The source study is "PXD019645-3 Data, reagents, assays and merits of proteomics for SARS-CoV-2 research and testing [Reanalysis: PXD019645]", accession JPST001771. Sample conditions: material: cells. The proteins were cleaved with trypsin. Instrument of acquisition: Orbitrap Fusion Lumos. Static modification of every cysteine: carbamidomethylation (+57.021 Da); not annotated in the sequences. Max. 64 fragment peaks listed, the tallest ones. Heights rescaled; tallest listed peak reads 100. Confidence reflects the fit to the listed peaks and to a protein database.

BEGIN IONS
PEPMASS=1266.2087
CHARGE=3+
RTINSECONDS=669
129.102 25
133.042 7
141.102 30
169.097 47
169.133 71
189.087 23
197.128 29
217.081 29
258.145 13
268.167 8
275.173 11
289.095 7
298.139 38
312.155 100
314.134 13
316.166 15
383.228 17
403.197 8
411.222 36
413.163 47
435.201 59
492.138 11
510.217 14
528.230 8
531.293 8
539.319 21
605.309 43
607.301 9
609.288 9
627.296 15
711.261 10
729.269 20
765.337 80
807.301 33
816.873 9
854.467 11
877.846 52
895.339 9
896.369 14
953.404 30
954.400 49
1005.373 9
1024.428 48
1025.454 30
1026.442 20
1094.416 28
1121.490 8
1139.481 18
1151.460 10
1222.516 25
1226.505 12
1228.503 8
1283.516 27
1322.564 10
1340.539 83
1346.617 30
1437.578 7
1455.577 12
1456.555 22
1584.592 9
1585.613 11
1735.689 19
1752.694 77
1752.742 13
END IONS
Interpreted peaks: int. PVD = 312.155; y13 = 1340.539; y6 = 765.337; y17 = 1752.694; int. PV-CO = 169.133; y3 = 435.201; y9 = 1024.428; int. AP = 169.097; y5 = 605.309; int. EAP = 298.139; int. PVDV = 411.222; y8 = 953.404; int. AP-CO = 141.102; int. PV = 197.128; b2 = 217.081; y12 = 1283.516; y1-H2O = 129.102; a2 = 189.087; int. PVDVK = 539.319; y17-NH3 = 1735.689; y10 = 1139.481; b6 = 627.296; int. PFA = 316.166; b5-H2O = 510.217; y7 = 896.369; y2-NH3 = 258.145; b34-H2O++ = 1752.742; b3 = 314.134; y14 = 1455.577; y11 = 1226.505; int. SCED = 492.138; y2 = 275.173; y15 = 1584.592; b6-H2O = 609.288; int. APV = 268.167; b5 = 528.230; int. PFAS = 403.197; y14-H2O = 1437.578; imm. C(cam) = 133.042; int. CQ = 289.095
Proposed peptides:
1) SEPVDVKPFASCEDSEAPVPAEDGGSDAGMCGLCQK | 0.99
Modifications: only the fixed ones
Theoretical neutral mass: 3795.6008 Da
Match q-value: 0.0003
Stretches of unproven order: S1-E2, V4-D5, K7-V19, P20-A21, G32-L33, Q35-K36